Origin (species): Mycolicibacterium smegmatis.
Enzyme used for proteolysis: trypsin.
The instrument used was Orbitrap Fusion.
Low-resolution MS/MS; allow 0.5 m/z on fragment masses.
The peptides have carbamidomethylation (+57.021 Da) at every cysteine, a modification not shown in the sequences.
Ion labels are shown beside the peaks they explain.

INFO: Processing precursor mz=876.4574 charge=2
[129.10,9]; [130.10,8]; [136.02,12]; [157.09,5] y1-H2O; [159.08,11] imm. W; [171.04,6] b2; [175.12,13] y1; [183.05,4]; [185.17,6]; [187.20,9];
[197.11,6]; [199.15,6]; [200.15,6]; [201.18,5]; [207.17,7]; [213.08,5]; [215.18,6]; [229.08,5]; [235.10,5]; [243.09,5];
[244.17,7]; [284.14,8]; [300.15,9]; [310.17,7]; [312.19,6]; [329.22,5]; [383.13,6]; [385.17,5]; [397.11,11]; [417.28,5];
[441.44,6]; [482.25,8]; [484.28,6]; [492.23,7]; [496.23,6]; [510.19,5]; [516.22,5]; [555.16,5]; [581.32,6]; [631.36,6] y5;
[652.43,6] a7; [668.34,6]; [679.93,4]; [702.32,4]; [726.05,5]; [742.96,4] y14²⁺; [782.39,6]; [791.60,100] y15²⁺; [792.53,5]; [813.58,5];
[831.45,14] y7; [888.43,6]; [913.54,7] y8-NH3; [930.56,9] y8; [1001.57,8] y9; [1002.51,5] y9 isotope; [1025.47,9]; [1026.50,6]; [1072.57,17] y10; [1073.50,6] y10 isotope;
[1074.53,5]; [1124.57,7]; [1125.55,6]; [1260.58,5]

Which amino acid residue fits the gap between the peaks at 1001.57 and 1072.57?
For a gap of 71.00, the match is alanine (A), with residue mass 71.04.

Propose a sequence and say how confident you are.
AVPPDSIAAVAEWAAQR
Probability correct: 0.99

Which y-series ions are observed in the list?
y1, y5, y7, y8, y9, y10, y14 and y15.

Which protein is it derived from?
Formiminoglutamate deiminase (hutF, A0QRN5), residues 205 to 221.

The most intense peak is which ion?
The peak at m/z 791.60 is y15²⁺: the last 15 residues (PPDSIAAVAEWAAQR), charge 2+.